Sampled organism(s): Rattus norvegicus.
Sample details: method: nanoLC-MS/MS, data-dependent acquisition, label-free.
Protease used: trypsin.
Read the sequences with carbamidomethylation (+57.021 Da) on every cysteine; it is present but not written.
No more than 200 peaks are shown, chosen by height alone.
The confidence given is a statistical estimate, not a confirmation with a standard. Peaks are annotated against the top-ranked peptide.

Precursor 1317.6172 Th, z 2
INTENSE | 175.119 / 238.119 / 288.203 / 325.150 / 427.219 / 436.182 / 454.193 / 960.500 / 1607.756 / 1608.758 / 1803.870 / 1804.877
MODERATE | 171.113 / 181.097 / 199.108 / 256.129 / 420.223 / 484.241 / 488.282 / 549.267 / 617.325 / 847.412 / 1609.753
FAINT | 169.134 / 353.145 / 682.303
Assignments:
m/z 175.12: y1 +R
m/z 288.20: y2 +L
m/z 488.28: y4 +AE
m/z 617.33: y5 +E
m/z 847.41: y7 +TQ(+0.98)
m/z 960.50: y8 +I
m/z 1607.76: y14
m/z 1803.87: y16 +PV
m/z 353.15: b4-H2O
m/z 454.19: b5-H2O
m/z 682.30: b7-H2O
m/z 171.11: int(PT-CO)
m/z 181.10: int(PT-H2O)
m/z 199.11: int(PT)
m/z 238.12: int(GPT-H2O)
m/z 256.13: int(GPT)
m/z 427.22: int(PTLD)
m/z 436.18: int(SSFN)
m/z 1608.76: y14 isotope
m/z 1609.75: y14 2nd isotope
m/z 1804.88: y16 isotope
Possible identities:
- ESGPTLDMPVPSSFNDITQ(+0.98)EAELR | 0.90
Chemical formula: C112H176N28O43S
Error: +1.2 ppm
Share of listed intensity explained: 88%
Bonds covered: 8 of 23
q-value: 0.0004
Protein: Beta-glucuronidase (Gusb, P06760)
Residues: 70-93
Species: Rattus norvegicus
Order taken from the database: E1-M8, P9-V10, P11-D16, T18-Q19, A21-E22